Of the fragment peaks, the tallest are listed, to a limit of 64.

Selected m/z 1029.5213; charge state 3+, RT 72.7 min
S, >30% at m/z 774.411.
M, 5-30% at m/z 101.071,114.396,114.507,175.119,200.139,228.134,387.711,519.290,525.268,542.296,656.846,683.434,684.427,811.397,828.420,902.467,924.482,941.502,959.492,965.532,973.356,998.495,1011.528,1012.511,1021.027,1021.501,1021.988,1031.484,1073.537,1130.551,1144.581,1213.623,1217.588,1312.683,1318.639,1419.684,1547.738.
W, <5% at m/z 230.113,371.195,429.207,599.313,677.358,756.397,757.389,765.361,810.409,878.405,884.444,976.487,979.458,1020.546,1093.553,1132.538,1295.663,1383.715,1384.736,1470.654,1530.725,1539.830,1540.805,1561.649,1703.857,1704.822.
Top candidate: QVSNITNALSGQVAGVQTTSGNGQPGTGSTVR (0.99)
PTMs: none; Monoisotopic mass: 3085.5388 Da; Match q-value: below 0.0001; Residues whose order the peaks leave open: Q1-V2, S3-N4, T6-N7, S10-Q12, G15-V16, G26-T27, G28-V31
Matched peaks: 101.071 (a(1)) | 175.119 (y(1)) | 200.139 (a(2)) | 228.134 (b(2)) | 230.113 (internal QT) | 387.711 (y(8)++) | 429.207 (b(4)) | 519.290 (y(5)) | 525.268 (b(5)-NH3) | 542.296 (b(5)) | 677.358 (y(7)) | 756.397 (y(8)-H2O) | 757.389 (b(7)) | 765.361 (y(16)-H2O++) | 774.411 (y(8)) | 810.409 (b(8)-H2O) | 811.397 (b(8)-NH3) | 828.420 (b(8)) | 884.444 (y(9)-H2O) | 902.467 (y(9)) | 924.482 (b(9)-NH3) | 941.502 (b(9)) | 959.492 (y(10)) | 1011.528 (b(10)-NH3) | 1021.501 (y(22)-NH3++) | 1073.537 (y(11)) | 1130.551 (y(12)) | 1213.623 (b(12)) | 1217.588 (y(13)) | 1295.663 (b(13)-NH3) | 1312.683 (b(13)) | 1318.639 (y(14)) | 1383.715 (b(14)) | 1419.684 (y(15)) | 1530.725 (y(16)-NH3) | 1539.830 (b(16)) | 1547.738 (y(16)) | 1703.857 (y(18))

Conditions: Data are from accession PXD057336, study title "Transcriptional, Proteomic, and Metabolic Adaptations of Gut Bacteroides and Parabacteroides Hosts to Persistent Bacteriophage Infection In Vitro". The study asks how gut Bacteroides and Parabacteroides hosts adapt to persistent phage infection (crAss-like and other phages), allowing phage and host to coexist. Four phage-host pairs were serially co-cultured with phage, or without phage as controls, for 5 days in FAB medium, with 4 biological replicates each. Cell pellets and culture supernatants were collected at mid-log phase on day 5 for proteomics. The protease used was trypsin. Recorded with HCD fragmentation (instrument: Orbitrap Exploris 480).